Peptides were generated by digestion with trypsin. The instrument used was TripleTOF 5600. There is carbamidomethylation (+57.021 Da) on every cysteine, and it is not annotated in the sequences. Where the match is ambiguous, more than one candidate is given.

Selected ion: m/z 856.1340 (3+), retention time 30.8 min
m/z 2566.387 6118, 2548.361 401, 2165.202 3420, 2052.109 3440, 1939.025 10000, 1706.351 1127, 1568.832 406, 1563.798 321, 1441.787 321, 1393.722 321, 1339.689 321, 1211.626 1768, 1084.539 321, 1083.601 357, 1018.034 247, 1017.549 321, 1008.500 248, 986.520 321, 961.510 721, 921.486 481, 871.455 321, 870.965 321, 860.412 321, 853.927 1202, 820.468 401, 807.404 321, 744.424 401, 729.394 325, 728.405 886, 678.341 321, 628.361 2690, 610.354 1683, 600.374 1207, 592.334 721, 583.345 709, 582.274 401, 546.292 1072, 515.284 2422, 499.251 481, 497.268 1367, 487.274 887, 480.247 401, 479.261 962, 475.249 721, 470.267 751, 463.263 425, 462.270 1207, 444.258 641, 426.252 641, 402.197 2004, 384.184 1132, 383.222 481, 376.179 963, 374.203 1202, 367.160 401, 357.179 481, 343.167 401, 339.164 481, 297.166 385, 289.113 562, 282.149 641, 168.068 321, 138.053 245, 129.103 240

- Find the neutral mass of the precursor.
  That works out to 2565.380 Da: (m/z − 1.00728) × 3.

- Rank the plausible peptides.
  SSGGILLPTTAQTKPQGGQVVAVGDGK [secure]

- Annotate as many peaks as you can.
  376.179 → y4
475.249 → y5
546.292 → y6
744.424 → y8
986.520 → y11
1211.626 → y13
1568.832 → y16
870.965 → y18^2
921.486 → y19^2
1939.025 → y20
2052.109 → y21
2165.202 → y22
289.113 → b4
402.197 → b5
515.284 → b6
628.361 → b7
961.510 → b20^2
129.103 → y1-H2O
1017.549 → y21-H2O^2
1018.034 → y21-NH3^2
384.184 → b5-H2O
497.268 → b6-H2O
610.354 → b7-H2O
374.203 → a5
2566.387 → precursor
499.251 → internal-PTTAQ

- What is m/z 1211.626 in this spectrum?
  The ion y13 accounts for m/z 1211.626: the last 13 residues (PQGGQVVAVGDGK), charge 1+.

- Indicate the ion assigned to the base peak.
  Peak m/z 1939.025 -> y20: the last 20 residues (PTTAQTKPQGGQVVAVGDGK), charge 1+.

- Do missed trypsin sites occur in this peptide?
  No, none.